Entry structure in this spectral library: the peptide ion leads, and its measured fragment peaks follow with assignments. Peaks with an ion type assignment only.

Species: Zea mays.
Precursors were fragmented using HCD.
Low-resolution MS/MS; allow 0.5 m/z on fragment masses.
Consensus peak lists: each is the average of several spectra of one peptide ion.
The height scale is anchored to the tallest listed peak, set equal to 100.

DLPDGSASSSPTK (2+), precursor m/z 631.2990
129.09	34	y1-H2O
147.07	10	y1
201.10	53	a2
229.08	7	b2
327.12	6	y3-H2O
339.10	6	y7++
345.11	22	y3
432.21	9	y4
498.03	7	b5
508.36	20	y11-H2O++
517.31	100	y11++
519.25	9	y5
567.22	10	b6-H2O
606.26	19	y6
677.27	14	y7
821.38	24	y9
822.33	10	y9 13C
936.33	39	y10
937.36	19	y10 13C
1033.46	37	y11
1034.38	12	y11 13C
ID confidence: almost certain, 99%

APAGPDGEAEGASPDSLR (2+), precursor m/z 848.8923
141.14	45	a2
169.13	41	b2
175.12	32	y1
222.17	11	b3-H2O
240.08	18	b3
269.19	10	a4
297.21	25	b4
375.26	61	y3
491.38	11	b6-H2O
509.30	30	b6
548.32	10	b7-H2O
587.39	50	y5
656.35	11	y6-H2O
667.39	11	a8
674.46	47	y6
675.45	18	y6 13C
677.38	10	b8-H2O
691.96	14	y14-H2O++
695.39	26	b8
701.09	51	y14++
720.51	11	y15-H2O++
729.59	46	y15++
745.55	20	y7
765.13	15	y16++
802.53	95	y8
803.56	26	y8 13C
813.61	98	y17++
840.12	37	p-H2O++
895.51	11	b10
913.58	11	y9-H2O
931.53	61	y9
932.56	18	y9 13C
1002.53	100	y10
1003.56	31	y10 13C
1131.58	22	y11
1188.61	77	y12
1303.63	19	y13
1400.70	55	y14
1401.70	24	y14 13C
1457.83	40	y15
1458.75	26	y15 13C
1528.76	47	y16
1529.79	28	y16 13C
ID confidence: almost certain, 99%

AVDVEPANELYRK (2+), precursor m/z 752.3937
129.21	8	y1-H2O
136.13	7	immonium Y
143.14	17	a2
171.13	18	b2
286.15	41	b3
357.26	9	a4
385.25	9	b4
486.33	5	a5
495.96	18	y8++
551.49	9	y9-H2O++
579.48	4	y4
667.43	7	y11++
743.48	5	p-H2O++
822.55	7	y6
973.58	9	y8-NH3
974.69	4	y8-NH3 13C
990.59	100	y8
991.60	34	y8 13C
1119.61	27	y9
1120.65	8	y9 13C
1218.84	7	y10
1333.83	10	y11
1334.79	5	y11 13C
ID confidence: almost certain, 99%